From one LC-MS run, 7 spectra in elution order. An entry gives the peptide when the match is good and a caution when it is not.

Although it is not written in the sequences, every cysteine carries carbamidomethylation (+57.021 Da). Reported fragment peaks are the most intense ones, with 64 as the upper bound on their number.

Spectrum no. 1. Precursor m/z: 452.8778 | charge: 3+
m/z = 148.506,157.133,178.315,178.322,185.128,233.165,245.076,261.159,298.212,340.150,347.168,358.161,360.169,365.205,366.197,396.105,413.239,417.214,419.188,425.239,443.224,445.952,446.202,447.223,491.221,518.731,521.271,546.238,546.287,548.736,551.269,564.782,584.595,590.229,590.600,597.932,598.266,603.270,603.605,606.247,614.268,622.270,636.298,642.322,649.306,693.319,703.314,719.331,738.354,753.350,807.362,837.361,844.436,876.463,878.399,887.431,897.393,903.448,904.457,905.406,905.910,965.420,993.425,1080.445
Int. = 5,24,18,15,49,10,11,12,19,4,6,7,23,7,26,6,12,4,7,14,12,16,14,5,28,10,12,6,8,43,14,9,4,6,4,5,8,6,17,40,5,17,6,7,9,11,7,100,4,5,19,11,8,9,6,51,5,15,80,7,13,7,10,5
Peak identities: nothing assigned
Potential peptides: no reliable match
Some peaks fit a peptide that may have been co-isolated: AILDGSGDR [z=2] - b2+ 185.128, b3+ 298.212, y3+ 347.168, b4+ 413.239, y5+ 491.221, y6+ 606.247, y7+ 719.331

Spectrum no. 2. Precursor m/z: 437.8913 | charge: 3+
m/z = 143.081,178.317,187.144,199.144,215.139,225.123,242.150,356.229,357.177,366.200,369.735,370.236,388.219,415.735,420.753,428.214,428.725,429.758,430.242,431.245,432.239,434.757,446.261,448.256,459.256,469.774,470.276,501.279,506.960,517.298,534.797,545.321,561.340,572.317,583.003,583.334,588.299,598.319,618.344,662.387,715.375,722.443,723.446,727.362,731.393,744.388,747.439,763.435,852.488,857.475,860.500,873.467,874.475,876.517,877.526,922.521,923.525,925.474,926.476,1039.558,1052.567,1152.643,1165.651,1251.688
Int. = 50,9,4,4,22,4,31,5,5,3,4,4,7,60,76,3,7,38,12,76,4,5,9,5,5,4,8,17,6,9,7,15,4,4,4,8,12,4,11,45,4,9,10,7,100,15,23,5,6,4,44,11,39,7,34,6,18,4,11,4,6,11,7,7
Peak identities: nothing assigned
Potential peptides: unidentified
Some peaks fit a peptide that may have been co-isolated: AAVDEGALK [z=2] - b2+ 143.081, b3+ 242.150, b4+ 357.177, y5+ 517.298, b8+ 727.362, y7+ 731.393

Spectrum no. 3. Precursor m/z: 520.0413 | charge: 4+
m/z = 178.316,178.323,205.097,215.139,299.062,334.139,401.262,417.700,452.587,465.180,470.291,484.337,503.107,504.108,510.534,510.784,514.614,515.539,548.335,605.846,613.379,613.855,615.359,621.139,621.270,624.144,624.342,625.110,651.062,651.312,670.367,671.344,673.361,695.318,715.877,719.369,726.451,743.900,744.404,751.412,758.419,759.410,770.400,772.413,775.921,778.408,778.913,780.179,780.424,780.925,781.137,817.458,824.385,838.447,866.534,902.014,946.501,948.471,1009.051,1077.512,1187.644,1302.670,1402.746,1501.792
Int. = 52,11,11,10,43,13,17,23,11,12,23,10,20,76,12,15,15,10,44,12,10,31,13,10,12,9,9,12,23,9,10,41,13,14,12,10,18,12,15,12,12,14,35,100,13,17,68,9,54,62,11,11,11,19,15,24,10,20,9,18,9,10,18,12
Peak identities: nothing assigned
Potential peptides: no reliable match

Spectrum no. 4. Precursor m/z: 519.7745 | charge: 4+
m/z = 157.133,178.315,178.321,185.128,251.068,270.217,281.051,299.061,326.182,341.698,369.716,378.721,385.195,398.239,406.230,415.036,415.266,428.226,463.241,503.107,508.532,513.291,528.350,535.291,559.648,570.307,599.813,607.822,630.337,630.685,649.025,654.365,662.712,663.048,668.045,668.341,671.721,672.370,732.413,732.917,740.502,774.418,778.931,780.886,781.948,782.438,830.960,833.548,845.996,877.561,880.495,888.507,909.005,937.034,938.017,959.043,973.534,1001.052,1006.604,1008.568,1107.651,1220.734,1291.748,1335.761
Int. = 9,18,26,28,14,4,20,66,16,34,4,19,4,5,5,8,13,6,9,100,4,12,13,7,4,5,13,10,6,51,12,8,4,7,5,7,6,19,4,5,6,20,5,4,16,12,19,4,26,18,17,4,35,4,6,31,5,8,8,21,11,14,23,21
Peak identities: nothing assigned
Potential peptides: not identified

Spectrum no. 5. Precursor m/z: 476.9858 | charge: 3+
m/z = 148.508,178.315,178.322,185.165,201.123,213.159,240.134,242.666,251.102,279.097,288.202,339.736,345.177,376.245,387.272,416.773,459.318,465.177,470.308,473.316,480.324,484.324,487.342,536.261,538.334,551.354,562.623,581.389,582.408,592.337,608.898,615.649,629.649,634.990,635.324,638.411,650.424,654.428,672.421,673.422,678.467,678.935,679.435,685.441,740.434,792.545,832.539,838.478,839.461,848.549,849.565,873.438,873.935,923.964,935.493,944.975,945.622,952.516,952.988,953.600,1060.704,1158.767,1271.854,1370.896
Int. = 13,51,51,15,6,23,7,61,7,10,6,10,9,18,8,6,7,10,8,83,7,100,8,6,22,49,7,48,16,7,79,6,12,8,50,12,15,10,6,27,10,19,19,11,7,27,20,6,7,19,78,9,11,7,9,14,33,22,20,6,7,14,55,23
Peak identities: {"y4+": 484.324, "b9++": 473.316, "y11++": 608.898, "c8+": 849.565, "y4++": 242.666, "c12+": 1271.854, "z10++": 551.354, "z5+": 581.389, "b9+": 945.622, "c7+": 792.545, "b2+": 213.159, "b8+": 832.539, "z8+": 848.549, "y7++": 376.245, "c5+": 582.408, "z12++": 650.424, "a2+": 185.165, "c11+": 1158.767, "z6+": 638.411, "b6+": 678.467, "y6+": 654.428, "b6++": 339.736, "y3+": 387.272, "b8++": 416.773, "y2+": 288.202}
Potential peptides:
* LVVRPLPGLPVIR (prob. 99%)
Calculated monoisotopic mass: 1427.9340 Da; Error: +1.1 ppm

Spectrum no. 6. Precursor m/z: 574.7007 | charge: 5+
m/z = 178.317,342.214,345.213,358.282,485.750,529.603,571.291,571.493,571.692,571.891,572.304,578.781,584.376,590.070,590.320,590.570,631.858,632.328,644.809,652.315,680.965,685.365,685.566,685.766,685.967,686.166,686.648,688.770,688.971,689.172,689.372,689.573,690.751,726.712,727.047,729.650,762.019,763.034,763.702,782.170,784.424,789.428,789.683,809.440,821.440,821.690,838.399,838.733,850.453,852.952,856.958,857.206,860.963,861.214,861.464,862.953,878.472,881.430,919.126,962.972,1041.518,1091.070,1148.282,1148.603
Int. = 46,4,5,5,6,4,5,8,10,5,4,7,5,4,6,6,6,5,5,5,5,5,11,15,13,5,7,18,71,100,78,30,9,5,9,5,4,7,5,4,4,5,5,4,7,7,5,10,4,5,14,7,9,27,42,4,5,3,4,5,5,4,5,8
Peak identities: nothing assigned
Potential peptides: not identified

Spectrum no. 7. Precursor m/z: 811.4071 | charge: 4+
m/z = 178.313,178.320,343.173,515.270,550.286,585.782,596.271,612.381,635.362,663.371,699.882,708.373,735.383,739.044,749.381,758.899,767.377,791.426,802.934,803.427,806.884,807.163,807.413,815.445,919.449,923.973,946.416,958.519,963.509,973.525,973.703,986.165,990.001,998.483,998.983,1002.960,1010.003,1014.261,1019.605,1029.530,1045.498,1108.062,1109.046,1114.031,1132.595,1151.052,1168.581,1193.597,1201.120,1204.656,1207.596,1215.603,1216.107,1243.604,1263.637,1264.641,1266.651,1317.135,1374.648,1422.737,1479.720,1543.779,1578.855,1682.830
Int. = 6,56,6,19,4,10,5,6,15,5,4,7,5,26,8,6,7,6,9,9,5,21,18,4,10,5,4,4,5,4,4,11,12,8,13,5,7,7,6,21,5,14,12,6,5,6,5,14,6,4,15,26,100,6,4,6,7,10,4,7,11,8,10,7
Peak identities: nothing assigned
Potential peptides: no confident match

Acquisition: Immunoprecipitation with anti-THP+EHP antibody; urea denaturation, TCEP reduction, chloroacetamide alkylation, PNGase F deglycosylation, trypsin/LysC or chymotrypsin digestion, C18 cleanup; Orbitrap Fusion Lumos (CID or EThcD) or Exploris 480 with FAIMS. Digestion of the proteins employed trypsin. Fragmentation by EThcD.